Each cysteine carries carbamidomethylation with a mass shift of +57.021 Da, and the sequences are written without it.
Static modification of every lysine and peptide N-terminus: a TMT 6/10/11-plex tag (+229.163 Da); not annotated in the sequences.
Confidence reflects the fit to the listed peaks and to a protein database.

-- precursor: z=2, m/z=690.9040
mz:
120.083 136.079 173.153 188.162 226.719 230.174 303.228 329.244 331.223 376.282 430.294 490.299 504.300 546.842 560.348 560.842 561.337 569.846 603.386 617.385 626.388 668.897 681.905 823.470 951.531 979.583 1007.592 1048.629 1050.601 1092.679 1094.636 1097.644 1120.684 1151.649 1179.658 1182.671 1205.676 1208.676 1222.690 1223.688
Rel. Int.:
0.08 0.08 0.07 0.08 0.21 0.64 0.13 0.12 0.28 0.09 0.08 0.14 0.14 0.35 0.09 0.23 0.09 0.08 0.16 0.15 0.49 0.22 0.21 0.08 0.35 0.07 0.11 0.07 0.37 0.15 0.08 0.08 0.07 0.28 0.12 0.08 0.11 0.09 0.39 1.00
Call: not identified
Measured neutral mass: 1379.793 Da

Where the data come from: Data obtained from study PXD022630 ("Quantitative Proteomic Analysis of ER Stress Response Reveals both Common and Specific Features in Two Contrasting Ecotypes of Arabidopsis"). Organism(s): Arabidopsis thaliana. The sample: material: whole seedlings. Digestion was done with trypsin. The mass spectrometer used was Q Exactive, with HCD as the fragmentation method.